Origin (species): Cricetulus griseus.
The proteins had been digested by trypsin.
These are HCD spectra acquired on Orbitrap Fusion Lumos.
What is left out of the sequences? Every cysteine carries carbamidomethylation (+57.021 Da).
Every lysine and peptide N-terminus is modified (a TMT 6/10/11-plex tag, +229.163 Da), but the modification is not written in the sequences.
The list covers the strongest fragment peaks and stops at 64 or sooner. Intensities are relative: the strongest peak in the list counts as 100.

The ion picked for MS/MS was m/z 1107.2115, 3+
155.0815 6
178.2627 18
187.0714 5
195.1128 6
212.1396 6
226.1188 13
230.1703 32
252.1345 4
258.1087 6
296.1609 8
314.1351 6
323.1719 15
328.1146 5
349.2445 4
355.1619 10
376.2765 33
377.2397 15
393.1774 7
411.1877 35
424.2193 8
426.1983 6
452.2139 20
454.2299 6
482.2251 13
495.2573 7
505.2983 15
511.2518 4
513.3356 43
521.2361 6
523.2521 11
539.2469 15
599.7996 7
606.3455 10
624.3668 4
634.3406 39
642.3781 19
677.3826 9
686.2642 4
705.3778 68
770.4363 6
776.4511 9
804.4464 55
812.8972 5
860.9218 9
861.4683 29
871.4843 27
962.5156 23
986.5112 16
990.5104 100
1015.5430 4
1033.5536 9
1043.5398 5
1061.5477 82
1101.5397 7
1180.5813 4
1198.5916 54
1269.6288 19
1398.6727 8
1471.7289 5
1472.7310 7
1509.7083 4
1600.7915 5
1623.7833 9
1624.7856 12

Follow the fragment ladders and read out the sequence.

The precursor, m/z 1107.2115 with charge state 3+, has neutral mass 3318.613 Da.

y ladder as read from the C-terminus, with water plus a proton (19.018) as the base:
y1 376.2765: +357.2587 = K(+229.16)
y2 513.3356: +137.0591 = H
y3 642.3781: +129.0425 = E
y4 770.4363: +128.0582 = Q
y5 871.4843: +101.0480 = T
y6 986.5112: +115.0269 = D
y7 1101.5397: +115.0285 = D
y8 1198.5916: +97.0519 = P
y9 1269.6288: +71.0372 = A
y10 1398.6727: +129.0439 = E
y12 1623.7833: +225.1106 = possibly P + Q
Remaining mass between the last y ion and MH+: 1695.84 = a gap, left open

b ions: N-terminus first, starting mass one proton (1.007):
b1 377.2397: +376.2324 = F with the terminal +229.16
b2 505.2983: +128.0586 = Q
b3 634.3406: +129.0423 = E
b4 705.3778: +71.0372 = A
b5 804.4464: +99.0686 = V
b6 861.4683: +57.0219 = G
b7 990.5104: +129.0421 = E
b8 1061.5477: +71.0373 = A
b? 1471.7289: +410.1812 = a gap, left open

Given the precursor mass, the b ion at 1471.7289 and the y ion at 1623.7833 break bonds that are 225.12 apart: possibly P + Q

Partial sequence: FQEAVGEA<gap 410.1812><gap 225.12><gap 225.1106>EAPDDTQEHK.

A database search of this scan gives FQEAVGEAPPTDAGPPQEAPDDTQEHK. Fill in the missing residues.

PPTD accounts for the 410.1812 gap (calc. 410.180).
AGP accounts for the 225.12 gap (calc. 225.111).
PQ accounts for the 225.1106 gap (calc. 225.111).
Peptide mass: 3318.605 Da (calculated).

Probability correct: 99%
Labelled peaks: 376.2765 is y1+, 513.3356 is y2+, 642.3781 is y3+, 770.4363 is y4+, 871.4843 is y5+, 986.5112 is y6+, 1101.5397 is y7+, 1198.5916 is y8+, 599.7996 is y8++, 1269.6288 is y9+, 1398.6727 is y10+, 1623.7833 is y12+, 860.9218 is y13++, 377.2397 is b1+, 505.2983 is b2+, 634.3406 is b3+, 705.3778 is b4+, 804.4464 is b5+, 861.4683 is b6+, 990.5104 is b7+, 1061.5477 is b8+, 1471.7289 is b12+, 624.3668 is y3-H2O+, 1180.5813 is y8-H2O+, 1509.7083 is y11-NH3+, 1043.5398 is b8-H2O+, 349.2445 is a1+, 606.3455 is a3+, 677.3826 is a4+, 776.4511 is a5+, 962.5156 is a7+, 1033.5536 is a8+, 155.0815 is internal-GP, 187.0714 is internal-GE, 195.1128 is internal-PP, 226.1188 is internal-PQ, 252.1345 is internal-GPP, 258.1087 is internal-QE, 296.1609 is internal-PPT, 314.1351 is internal-PTD, 323.1719 is internal-PPQ, 328.1146 is internal-PDD, 355.1619 is internal-PQE, 411.1877 is internal-PPTD, 426.1983 is internal-PQEA, 452.2139 is internal-PPQE, 482.2251 is internal-PPTDA, 523.2521 is internal-PPQEA, 539.2469 is internal-PPTDAG, 686.2642 is internal-PDDTQE, 230.1703 is tag ion, 1472.7310 is b12+ iso1, 1624.7856 is y12+ iso1